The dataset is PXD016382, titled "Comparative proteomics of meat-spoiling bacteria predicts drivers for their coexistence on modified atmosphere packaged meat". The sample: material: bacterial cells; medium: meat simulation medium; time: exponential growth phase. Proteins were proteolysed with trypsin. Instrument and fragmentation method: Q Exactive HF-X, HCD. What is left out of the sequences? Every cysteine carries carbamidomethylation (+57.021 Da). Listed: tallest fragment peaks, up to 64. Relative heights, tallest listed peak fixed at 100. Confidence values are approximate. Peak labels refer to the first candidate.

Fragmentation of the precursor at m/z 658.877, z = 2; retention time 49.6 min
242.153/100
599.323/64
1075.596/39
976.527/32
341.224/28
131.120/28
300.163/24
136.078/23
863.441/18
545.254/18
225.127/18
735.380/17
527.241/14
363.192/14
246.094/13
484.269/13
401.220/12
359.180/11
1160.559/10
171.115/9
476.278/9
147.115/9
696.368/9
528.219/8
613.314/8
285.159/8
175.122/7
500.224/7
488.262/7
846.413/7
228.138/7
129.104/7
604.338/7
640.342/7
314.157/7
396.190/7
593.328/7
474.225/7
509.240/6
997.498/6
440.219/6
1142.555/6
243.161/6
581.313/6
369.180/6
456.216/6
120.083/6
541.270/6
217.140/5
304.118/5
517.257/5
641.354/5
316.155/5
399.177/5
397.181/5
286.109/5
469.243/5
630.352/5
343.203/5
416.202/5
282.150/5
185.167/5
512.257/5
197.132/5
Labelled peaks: y1-18 at 129.104 | y1 at 147.115 | b2-17 at 225.127 | internal-QV at 228.138 | b2 at 242.153 | b3 at 341.224 | y3 at 363.192 | y4 at 476.278 | y10-18^2+ at 593.328 | y5 at 604.338 | y6 at 735.380 | y7-17 at 846.413 | y7 at 863.441 | y8 at 976.527 | y9 at 1075.596
Peptide matches:
  LQVLQMQISEK - 99%
PTMs: none | Calculated monoisotopic mass: 1315.7170 Da | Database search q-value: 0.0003 | Neutral mass: 1315.739 Da | Order not fixed by the main ion series: L1-Q2, S9-E10